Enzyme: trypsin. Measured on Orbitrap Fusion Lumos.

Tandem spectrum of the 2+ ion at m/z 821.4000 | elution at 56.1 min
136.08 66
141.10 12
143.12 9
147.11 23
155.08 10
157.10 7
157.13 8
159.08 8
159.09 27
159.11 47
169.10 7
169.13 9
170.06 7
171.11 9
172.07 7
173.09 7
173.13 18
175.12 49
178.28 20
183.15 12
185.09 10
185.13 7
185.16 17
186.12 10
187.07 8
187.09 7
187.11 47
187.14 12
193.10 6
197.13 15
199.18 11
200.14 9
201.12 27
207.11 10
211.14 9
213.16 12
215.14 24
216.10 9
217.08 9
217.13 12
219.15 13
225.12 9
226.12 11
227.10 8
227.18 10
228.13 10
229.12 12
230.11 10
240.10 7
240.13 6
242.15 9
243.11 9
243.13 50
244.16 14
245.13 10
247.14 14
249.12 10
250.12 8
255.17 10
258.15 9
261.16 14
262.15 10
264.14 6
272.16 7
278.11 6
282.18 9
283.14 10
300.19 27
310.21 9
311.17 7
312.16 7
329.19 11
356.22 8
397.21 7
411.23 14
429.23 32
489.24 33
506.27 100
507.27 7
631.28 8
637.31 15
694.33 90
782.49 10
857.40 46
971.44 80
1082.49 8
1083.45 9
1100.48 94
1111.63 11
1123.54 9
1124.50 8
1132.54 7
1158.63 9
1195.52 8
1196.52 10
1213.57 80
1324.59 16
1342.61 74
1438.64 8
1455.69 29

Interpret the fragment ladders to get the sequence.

Precursor at m/z 821.4000 and 2+, hence neutral mass 1640.785 Da.

Here is the y series, read from the C-terminus and starting from water plus a proton (19.018):
y1 175.12: +156.10 = R
y2 262.15: +87.03 = S
y4 506.27: +244.12 = maybe F + P, or L/I + M; order not shown
y5 637.31: +131.04 = M
y6 694.33: +57.02 = G
y7 857.40: +163.07 = Y
y8 971.44: +114.04 = N
y9 1100.48: +129.04 = E
y10 1213.57: +113.09 = L/I
y11 1342.61: +129.04 = E
y12 1455.69: +113.08 = L/I
What remains between the final y ion and the whole peptide (MH+)? 186.10 = maybe S + V; order not shown

The b-ion series, read from the N-terminus, with a start of 1.007 (one proton):
b2 187.11: +186.10 = maybe S + V; order not shown
b3 300.19: +113.08 = L/I
b4 429.23: +129.04 = E

Putting the steps together: <186.10>LELENYGM<244.12>SR. This is not a full sequence. Any L could be I.

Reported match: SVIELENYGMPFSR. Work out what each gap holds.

SV accounts for the 186.10 gap (calc. 186.100).
PF accounts for the 244.12 gap (calc. 244.121).
Peptide mass: 1640.787 Da (calculated).

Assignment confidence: near certain
Peak assignments:
506.27,y4+
1100.48,y9+
694.33,y6+
971.44,y8+
1213.57,y10+
1342.61,y11+
136.08,imm Y
243.13,internal IE
175.12,y1+
159.11,a2+
187.11,b2+
857.40,y7+
489.24,y4-NH3+
429.23,b4+
1455.69,y12+
300.19,b3+
215.14,internal IE-CO
185.16,internal VI-CO
1324.59,y11-H2O+
637.31,y5+
411.23,b4-H2O+
213.16,internal VI
217.13,internal PF-CO
245.13,internal PF
262.15,y2+
1083.45,y9-NH3+
225.12,internal IE-H2O
282.18,b3-H2O+
250.12,internal NY-CO
356.22,internal IEL
169.10,b2-H2O+
278.11,internal NY